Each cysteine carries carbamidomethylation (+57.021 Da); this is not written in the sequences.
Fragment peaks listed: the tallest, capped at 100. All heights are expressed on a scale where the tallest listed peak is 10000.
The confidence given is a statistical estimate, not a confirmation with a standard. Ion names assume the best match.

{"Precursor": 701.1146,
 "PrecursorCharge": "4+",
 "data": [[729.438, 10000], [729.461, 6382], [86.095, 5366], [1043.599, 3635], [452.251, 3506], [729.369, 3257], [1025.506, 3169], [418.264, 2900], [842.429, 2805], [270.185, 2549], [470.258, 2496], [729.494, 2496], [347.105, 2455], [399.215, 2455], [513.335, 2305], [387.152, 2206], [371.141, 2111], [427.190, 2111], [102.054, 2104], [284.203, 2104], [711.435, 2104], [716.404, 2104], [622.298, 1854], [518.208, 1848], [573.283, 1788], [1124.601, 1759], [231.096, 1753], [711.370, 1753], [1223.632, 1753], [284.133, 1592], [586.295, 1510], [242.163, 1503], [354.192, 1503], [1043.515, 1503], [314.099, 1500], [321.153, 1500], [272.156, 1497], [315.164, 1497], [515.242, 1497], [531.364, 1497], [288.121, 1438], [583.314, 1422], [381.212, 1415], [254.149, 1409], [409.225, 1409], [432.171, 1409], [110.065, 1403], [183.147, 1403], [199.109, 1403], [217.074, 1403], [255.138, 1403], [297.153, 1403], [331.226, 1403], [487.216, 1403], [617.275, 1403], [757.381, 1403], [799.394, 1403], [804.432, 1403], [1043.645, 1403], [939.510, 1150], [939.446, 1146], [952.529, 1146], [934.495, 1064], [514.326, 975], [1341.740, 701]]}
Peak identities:
y4	418.264
y7 +PTI	729.461
y10 +NSL	1043.599
b3 +VGL	270.185
b7	729.369
b8 +L	842.429
b10 +NS	1043.515
y5-H2O	513.335
y5-NH3	514.326
y7-H2O	711.435
b9-NH3	939.446
b10-H2O	1025.506
internal LNS-H2O	297.153
internal LNS	315.164
internal PTISA	470.258
imm L/I	86.095
imm E	102.054
Best candidate: VGLLDCALNSVTADSEINSLPTISALK (0.90)
Modified residues: only the fixed ones
Calculated monoisotopic mass: 2800.4528 Da
Organism: Homo sapiens
Measured neutral mass: 2800.429 Da
Order taken from the database: V1-L3, L4-A7, N9-S10, V11-I17, N18-L20, P21-I23, S24-K27

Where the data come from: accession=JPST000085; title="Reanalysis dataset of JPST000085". Organism of origin: Homo sapiens. Sample details: strain: 585A1 induced pluripotent stem cell line; material: cells. The protein sample was treated with trypsin for digestion. Instrument used: TripleTOF 5600.